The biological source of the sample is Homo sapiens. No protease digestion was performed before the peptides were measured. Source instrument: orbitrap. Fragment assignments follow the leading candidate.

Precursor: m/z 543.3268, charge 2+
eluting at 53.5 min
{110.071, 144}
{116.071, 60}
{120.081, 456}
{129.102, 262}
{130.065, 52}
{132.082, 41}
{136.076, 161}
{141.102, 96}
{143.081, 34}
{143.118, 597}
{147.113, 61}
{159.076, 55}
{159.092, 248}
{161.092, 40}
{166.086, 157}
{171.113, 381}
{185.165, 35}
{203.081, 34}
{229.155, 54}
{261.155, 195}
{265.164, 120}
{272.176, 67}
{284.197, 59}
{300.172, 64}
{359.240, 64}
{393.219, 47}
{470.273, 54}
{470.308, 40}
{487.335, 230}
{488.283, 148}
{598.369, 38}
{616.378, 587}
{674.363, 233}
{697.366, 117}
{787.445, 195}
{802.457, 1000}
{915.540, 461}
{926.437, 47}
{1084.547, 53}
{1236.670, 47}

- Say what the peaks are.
  802.457 is y6; 143.118 is a2; 616.378 is y5; 915.540 is y7; 171.113 is b2; 129.102 is y1-H2O; 159.092 is immonium W; 487.335 is y4; 272.176 is internal LW-CO; 300.172 is internal LW; 147.113 is y1; 284.197 is b3; 470.273 is b4; 393.219 is y6-NH3^2; 470.308 is y4-NH3; 598.369 is y5-H2O

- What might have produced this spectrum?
    AVLWEALRK, probability 0.99